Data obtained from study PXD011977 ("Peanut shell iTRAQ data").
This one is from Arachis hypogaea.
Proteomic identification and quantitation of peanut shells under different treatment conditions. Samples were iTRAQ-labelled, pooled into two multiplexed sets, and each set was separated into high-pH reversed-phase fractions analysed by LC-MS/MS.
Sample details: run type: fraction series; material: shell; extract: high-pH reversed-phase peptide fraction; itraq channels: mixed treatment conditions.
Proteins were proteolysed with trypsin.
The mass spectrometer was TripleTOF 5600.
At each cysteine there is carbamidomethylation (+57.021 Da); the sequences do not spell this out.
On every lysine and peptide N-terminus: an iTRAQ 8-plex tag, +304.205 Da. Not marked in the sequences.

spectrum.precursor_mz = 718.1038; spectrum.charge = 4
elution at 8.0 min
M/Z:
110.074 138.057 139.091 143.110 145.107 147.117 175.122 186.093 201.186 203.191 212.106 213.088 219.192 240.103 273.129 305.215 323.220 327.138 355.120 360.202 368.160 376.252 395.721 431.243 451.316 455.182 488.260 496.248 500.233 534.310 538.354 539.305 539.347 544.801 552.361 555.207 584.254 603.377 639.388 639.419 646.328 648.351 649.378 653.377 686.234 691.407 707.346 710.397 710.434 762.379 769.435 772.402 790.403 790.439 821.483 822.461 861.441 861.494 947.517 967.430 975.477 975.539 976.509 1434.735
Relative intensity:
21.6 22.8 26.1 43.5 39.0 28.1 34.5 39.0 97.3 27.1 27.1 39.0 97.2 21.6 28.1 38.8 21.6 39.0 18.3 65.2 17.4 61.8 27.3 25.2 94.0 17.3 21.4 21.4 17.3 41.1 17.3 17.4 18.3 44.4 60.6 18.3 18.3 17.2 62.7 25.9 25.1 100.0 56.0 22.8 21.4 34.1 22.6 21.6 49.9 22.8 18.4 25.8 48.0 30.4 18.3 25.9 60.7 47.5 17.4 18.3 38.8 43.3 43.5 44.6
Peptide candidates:
1. ATGNAAANLSESGPDNQEQASTK (probable)
Molecular formula: C103[13C]14H193N35[15N]2O46
Precursor error: -15.7 ppm
Bonds covered: 8 of 22
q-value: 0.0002
Stretches of unproven order: T2-G3, A7-Q19
Peak annotations: 376.25: b1, 451.32: y1, 455.18: int(PDNQ), 534.31: b3, 539.31: y7-H2O^2+, 552.36: y2, 639.39: y3, 648.35: b4, 710.43: y4, 790.44: b6, 821.48: y5-NH3